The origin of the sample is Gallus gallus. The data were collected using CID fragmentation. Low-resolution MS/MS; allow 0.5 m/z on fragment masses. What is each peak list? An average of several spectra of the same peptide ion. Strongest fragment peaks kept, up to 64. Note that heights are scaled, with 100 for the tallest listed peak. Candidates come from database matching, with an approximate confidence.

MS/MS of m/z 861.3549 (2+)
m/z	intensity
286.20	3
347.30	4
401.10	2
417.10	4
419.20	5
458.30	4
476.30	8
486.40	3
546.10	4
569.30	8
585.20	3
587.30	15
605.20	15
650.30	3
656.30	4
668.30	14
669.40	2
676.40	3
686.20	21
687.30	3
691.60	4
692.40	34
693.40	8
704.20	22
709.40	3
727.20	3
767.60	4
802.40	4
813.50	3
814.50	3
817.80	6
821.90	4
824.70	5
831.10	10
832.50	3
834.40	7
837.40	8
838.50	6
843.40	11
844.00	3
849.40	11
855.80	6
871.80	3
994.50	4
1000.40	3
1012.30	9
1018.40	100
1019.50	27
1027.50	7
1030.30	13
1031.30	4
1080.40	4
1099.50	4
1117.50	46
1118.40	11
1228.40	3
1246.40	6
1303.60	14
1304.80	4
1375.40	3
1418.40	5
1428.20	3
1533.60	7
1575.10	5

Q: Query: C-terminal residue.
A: That is lysine (K).

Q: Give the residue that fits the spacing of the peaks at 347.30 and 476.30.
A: The peaks are 129.00 apart, matching glutamate (E) with residue mass 129.04.

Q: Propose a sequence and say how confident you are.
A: TSDDGEVYYSEEAEK
Estimated confidence: firm, 99%

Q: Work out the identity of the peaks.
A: 1018.40: y8, 1117.50: y9, 692.40: y6, 1019.50: y8 M+1, 704.20: b7, 686.20: b7-H2O, 605.20: b6 or y5, 587.30: b6-H2O or y5-H2O, 1303.60: y11, 1030.30: b9, 1118.40: y9 M+1, 849.40: b8-H2O, 1012.30: b9-H2O, 476.30: y4, 837.40: y7-H2O, 693.40: y6 M+1, 1533.60: y13, 419.20: b4, 347.30: y3, 1031.30: b9 M+1, 1000.40: y8-H2O, 1375.40: b12, 286.20: b3-H2O, 687.30: b7-H2O M+1, 401.10: b4-H2O

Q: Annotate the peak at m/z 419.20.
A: The identity of the m/z 419.20 peak is b4: the first 4 residues (TSDD), charge 1+.